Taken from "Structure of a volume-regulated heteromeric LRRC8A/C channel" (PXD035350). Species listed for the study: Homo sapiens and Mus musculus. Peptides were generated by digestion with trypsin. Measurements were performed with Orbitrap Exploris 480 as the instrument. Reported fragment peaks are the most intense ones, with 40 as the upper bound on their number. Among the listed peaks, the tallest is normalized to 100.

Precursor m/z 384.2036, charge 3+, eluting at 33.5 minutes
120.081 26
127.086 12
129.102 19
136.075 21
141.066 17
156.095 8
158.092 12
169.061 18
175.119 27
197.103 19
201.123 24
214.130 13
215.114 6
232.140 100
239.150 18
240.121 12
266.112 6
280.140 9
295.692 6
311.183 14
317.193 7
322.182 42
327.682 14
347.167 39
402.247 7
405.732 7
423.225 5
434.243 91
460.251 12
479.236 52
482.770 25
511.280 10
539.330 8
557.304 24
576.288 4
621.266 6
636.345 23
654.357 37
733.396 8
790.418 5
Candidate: EGPGRPPLDGR - 0.99
Mods: none | Molecular formula: C48H79N17O16 | Calculated monoisotopic mass: 1149.5891 Da | Precursor error: -0.1 ppm | Bonds covered: 10 of 10 | Protein match: SR-related and CTD-associated factor 8 (SCAF8, Q9UPN6) | Neutral mass: 1149.589 Da
Annotation:
y2 232.14
y8++ 434.24
b5-H2O 479.24
y9+++ 322.18
y3 347.17
y6 654.36
y1 175.12
y9++ 482.77
y5 557.30
y6-H2O 636.35
b2-H2O 169.06
y6++ 327.68
PGR internal 311.18
y2-H2O 214.13
y1-NH3 158.09
b5-H2O++ 240.12
y4 460.25
y10++ 511.28
y7++ 405.73
y2-NH3 215.11
b3-H2O 266.11
PPLD internal 423.23
b6-H2O 576.29